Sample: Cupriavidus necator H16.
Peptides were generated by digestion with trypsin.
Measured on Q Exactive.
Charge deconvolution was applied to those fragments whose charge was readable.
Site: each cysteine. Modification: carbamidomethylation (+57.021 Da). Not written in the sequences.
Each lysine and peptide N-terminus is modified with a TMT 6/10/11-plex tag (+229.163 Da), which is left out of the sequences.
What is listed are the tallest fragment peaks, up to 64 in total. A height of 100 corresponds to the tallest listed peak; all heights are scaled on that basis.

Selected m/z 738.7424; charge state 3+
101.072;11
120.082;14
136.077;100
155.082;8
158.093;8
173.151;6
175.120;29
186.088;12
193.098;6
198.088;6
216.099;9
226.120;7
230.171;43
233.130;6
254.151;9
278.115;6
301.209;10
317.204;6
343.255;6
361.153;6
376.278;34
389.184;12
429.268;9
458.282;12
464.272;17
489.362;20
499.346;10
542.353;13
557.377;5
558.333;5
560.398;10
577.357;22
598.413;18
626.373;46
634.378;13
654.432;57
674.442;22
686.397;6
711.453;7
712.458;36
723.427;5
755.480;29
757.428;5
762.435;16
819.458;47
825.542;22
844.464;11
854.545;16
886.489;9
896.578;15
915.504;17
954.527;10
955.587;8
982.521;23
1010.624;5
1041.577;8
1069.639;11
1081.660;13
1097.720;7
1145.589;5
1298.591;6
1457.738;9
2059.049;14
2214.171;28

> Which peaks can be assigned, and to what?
{"y1": 175.120, "y5": 557.377, "y6": 654.432, "y7": 755.480, "y8": 854.545, "y9": 955.587, "y10": 1069.639, "b1": 317.204, "b2": 464.272, "b3": 577.357, "b4": 634.378, "b5": 762.435, "b6": 819.458, "b7": 982.521, "b8": 1145.589, "y1-NH3": 158.093, "a7": 954.527, "internal PG": 155.082, "internal GQ": 186.088, "internal NT-H2O": 198.088, "internal NT": 216.099, "internal PGV": 254.151, "internal YN": 278.115, "Q immonium": 101.072, "F immonium": 120.082, "Y immonium": 136.077, "whole tag": 230.171}

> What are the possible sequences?
SFIGQGYYNTVTPGVILR (secure, 99%)

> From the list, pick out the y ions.
y1, y5, y6, y7, y8, y9 and y10.

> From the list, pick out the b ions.
b1, b2, b3, b4, b5, b6, b7 and b8.

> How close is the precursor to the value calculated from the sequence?
Using the theoretical m/z of 738.7422, one obtains an error of +0.3 ppm.

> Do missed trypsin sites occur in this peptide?
Missed sites: 0.